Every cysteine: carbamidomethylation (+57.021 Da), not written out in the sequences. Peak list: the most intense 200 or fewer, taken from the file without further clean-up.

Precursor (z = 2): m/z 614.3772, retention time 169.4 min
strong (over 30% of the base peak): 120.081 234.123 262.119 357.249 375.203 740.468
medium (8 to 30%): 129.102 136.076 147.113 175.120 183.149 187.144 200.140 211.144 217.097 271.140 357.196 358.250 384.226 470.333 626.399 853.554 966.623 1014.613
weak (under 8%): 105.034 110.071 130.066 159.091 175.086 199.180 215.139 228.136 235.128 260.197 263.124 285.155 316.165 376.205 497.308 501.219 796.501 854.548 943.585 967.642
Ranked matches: {"NFLLGNVIPLK": "secure"}
Formula: C59H98N14O14
Error: +0.9 ppm
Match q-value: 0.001
Precursor neutral mass: 1226.740 Da
Ion assignments: 357.249 -> y(3), 234.123 -> a(2), 120.081 -> immonium F, 262.119 -> b(2), 375.203 -> b(3), 740.468 -> y(7), 147.113 -> y(1), 853.554 -> y(8), 271.140 -> internal-GNV, 183.149 -> internal-IP-CO, 129.102 -> y(1)-H2O, 211.144 -> internal-IP, 384.226 -> internal-LGNV, 470.333 -> y(4), 358.250 -> y(3) 13C, 357.196 -> b(3)-H2O, 376.205 -> b(3) 13C, 260.197 -> y(2), 285.155 -> internal-LGN, 235.128 -> a(2) 13C, 263.124 -> b(2) 13C

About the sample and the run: Proteins were subjected to digestion with trypsin. Source instrument: Q Exactive.